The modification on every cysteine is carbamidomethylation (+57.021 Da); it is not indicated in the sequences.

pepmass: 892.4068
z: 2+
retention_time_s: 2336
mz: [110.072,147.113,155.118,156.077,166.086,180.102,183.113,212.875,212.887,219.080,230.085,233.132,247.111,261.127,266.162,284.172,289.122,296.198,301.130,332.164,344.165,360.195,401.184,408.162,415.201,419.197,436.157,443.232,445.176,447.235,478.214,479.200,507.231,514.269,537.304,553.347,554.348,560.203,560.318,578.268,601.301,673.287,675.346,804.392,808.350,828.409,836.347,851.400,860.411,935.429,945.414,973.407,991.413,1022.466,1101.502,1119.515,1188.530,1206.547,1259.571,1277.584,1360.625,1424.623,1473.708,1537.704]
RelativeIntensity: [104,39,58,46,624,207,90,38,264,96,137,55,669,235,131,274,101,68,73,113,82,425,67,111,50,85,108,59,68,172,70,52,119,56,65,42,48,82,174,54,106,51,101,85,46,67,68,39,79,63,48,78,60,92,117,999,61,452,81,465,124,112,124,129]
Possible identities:
* VM[Oxidation]LM[Oxidation]ASPSMEDLYHK | 0.99
PTMs: oxidation on M2 and oxidation on M4; Molecular formula: C76H122N18O25S3; Calculated mass: 1782.7991 Da; Precursor mass error: -0.0 ppm; Bonds covered: 13 of 14; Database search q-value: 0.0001; Protein: Cell division cycle and apoptosis regulator protein 1 (CCAR1, Q8IX12); Residues: 449-463; Neutral mass: 1782.799 Da
Assigned peaks:
1119.515	y9
247.111	b2
1277.584	y11
1206.547	y10
360.195	b3
284.172	y2
261.127	int M[Oxidation]L
560.318	y4
447.235	y3
266.162	y2-H2O
1537.704	y13
1360.625	y12-CH4SO
1473.708	y13-CH4SO
507.231	b4
1101.502	y9-H2O
332.164	int LM[Oxidation]A
1424.623	y12
408.162	int M[Oxidation]LM[Oxidation]
601.301	b6-CH4SO
110.072	H immonium
675.346	y5
219.080	int M[Oxidation]A
1022.466	y8
183.113	b2-CH4SO
419.197	int LM[Oxidation]AS
804.392	y6
560.203	int PSMED
1259.571	y11-H2O
860.411	prec-CH4SO²⁺
301.130	int YH
445.176	int PSME
296.198	b3-CH4SO
935.429	y7
1188.530	y10-H2O
443.232	b4-CH4SO
514.269	b5-CH4SO
233.132	int M[Oxidation]L-CO
578.268	b5
479.200	int M[Oxidation]LM[Oxidation]A
673.287	int PSMEDL
147.113	y1

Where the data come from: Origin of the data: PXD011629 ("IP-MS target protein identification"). Sample details: material: SDS-PAGE gel band of immunoprecipitate; treatment: immunoprecipitation with monoclonal antibody; extract: antibody pull-down, in-gel digest. Proteins were digested with trypsin. Spectra were acquired by HCD fragmentation.